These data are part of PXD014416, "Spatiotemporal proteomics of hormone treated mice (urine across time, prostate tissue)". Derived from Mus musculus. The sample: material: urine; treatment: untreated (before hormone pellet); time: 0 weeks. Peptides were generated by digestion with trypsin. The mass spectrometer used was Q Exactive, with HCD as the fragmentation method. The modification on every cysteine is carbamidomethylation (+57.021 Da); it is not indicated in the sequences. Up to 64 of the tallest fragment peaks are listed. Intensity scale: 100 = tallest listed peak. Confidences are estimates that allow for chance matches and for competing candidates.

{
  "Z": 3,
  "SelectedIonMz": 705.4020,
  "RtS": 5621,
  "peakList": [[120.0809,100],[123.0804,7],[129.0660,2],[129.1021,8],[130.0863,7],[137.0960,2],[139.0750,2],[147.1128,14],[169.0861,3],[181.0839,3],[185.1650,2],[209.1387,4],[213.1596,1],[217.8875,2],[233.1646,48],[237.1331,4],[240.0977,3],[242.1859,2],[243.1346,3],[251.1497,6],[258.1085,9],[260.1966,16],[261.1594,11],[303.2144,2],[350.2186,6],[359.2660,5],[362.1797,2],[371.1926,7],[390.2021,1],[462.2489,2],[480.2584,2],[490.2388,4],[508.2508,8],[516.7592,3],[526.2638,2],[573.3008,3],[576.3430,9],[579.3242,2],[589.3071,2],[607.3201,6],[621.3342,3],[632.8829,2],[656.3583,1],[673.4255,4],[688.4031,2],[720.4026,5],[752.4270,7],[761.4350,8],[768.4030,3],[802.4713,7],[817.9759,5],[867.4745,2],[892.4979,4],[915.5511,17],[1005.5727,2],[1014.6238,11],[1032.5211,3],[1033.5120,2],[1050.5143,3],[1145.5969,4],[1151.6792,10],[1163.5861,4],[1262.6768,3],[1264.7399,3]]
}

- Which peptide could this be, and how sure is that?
  1) EQIHVLENSLVLKVHTVR [90%]

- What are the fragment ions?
  258.1085  b2
508.2508  b4
752.4270  b13(2+)
371.1926  b3
607.3201  b5
720.4026  b6
1145.5969  b10-H2O
490.2388  b4-H2O
1032.5211  b9-H2O
1050.5143  b9
240.0977  b2-H2O
1262.6768  b11
516.7592  b9-H2O(2+)
573.3008  b10-H2O(2+)
589.3071  b5-H2O
480.2584  a4
579.3242  a5

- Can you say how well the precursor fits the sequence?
  The error is -7.8 ppm, given a calculated m/z of 705.4075.

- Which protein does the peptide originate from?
  Major urinary protein 17 (Mup17, B5X0G2), residues 61 to 78; it is shared, with other genes numbering 3.

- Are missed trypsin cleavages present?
  The enzyme failed to cut after K13, giving a count of 1.